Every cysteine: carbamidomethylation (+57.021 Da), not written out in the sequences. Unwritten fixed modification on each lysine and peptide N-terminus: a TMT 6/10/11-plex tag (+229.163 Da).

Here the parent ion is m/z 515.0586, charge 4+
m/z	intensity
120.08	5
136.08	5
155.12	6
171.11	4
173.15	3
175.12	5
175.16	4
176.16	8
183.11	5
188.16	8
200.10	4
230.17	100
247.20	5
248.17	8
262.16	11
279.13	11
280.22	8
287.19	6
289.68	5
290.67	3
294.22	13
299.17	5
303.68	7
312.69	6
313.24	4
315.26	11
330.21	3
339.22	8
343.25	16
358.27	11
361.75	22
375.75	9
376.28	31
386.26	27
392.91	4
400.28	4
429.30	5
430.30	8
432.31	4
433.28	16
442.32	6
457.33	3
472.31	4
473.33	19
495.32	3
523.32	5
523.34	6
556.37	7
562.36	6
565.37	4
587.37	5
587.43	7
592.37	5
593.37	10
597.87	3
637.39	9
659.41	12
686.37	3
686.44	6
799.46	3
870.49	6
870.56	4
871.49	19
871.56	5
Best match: GVHTVKNPENFK (confident)
PTMs: only the fixed ones; Chemical formula: C85[13C]12H156N21[15N]3O24; Calculated monoisotopic mass: 2056.2038 Da; Error: +0.7 ppm; Protein match: Lysosome-associated membrane glycoprotein 2 (Lamp2, P17047)
Peak labels: 230.17 -> tag ion, 376.28 -> y1, 386.26 -> b2, 262.16 -> b3++, 358.27 -> a2, 637.39 -> y3, 303.68 -> b4-H2O++, 287.19 -> b1, 523.34 -> y2, 312.69 -> b4++, 120.08 -> imm F, 523.32 -> b3, 495.32 -> a3, 597.87 -> b7++

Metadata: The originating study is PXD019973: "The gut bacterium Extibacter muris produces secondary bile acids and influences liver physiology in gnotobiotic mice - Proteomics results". The sample is from Mus musculus. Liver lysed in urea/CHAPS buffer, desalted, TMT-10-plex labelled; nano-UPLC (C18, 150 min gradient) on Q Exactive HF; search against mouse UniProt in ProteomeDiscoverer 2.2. Protease: trypsin. The measurements were made on Q Exactive HF.